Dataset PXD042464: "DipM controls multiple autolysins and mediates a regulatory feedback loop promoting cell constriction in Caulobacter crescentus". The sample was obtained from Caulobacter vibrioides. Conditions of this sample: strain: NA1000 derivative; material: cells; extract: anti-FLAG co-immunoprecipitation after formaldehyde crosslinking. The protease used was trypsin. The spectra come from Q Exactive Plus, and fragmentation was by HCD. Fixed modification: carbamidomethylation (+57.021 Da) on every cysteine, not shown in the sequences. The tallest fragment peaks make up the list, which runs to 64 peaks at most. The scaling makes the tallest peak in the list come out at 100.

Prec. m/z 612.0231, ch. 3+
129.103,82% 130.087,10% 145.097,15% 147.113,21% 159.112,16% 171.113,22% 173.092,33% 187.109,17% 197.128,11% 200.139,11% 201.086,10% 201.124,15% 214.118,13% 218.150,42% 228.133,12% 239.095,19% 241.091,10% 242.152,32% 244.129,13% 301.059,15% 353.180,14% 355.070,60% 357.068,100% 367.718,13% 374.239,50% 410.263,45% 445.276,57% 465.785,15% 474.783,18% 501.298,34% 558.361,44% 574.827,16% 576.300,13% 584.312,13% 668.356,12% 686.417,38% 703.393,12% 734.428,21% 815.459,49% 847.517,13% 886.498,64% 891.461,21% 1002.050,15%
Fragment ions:
147.113: y1
218.150: y2
159.112: y3++
374.239: y4
445.276: y5
558.361: y6
686.417: y7
815.459: y8
886.498: y9
734.428: b7
367.718: b7++
847.517: b8
474.783: b9++
574.827: b11++
129.103: y1-H2O
130.087: y1-NH3
200.139: y2-H2O
201.124: y2-NH3
465.785: b9-H2O++
501.298: b10-H2O++
145.097: int. TA-CO
171.113: int. VA
173.092: int. TA
201.086: int. AE
228.133: int. AGV
242.152: int. QL
Candidates:
  LKLHGGQLTAEQIAGVAK 99%
PTMs: none
Chemical formula: C81H140N24O24
Bonds covered: 11 of 17
Protein match: PadR-family transcriptional regulator (CCNA_03805, A0A0H3CG28)
Position in protein: 163-180
Observed mass: 1833.047 Da